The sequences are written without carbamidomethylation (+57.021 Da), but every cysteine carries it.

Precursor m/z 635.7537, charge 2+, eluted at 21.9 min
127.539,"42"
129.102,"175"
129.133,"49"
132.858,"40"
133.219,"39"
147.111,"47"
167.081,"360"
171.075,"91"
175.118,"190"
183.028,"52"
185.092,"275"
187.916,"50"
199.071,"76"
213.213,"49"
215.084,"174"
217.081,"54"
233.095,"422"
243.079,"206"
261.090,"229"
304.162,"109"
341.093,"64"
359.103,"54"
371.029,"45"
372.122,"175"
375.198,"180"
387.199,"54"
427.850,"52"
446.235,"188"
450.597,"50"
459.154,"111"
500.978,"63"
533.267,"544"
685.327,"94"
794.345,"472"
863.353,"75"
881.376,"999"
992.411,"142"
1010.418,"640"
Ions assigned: y1+ +R (175.118); y2+ +E (304.162); y3+ +A (375.198); y4+ +A (446.235); y5+ +S (533.267); y7+ +CT (794.345); y8+ +S (881.376); y9+ +E (1010.418); b2+ +EM (261.090); y9-H2O+ (992.411); b2-H2O+ (243.079); b3-H2O+ (372.122); b4-H2O+ (459.154); a2+ (233.095); int ES-H2O (199.071); int ES (217.081)
Peptide candidates:
1. EMESCTSAAER (prob. 0.99)
Monoisotopic mass: 1269.4966 Da | Precursor error: -2.9 ppm | Intensity explained: 70% | Source protein: Proline dehydrogenase 1, mitochondrial (PRODH, O43272) | Precursor neutral mass: 1269.493 Da

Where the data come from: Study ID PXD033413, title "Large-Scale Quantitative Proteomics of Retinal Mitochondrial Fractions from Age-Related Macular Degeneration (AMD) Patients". Organism(s): Homo sapiens. Sample conditions: material: retinal pigment epithelium, organelle-enriched fraction; clinical group: early AMD (Minnesota Grading System stage 2). Protease for the digest: trypsin. Note that the instrument was Orbitrap Fusion Lumos.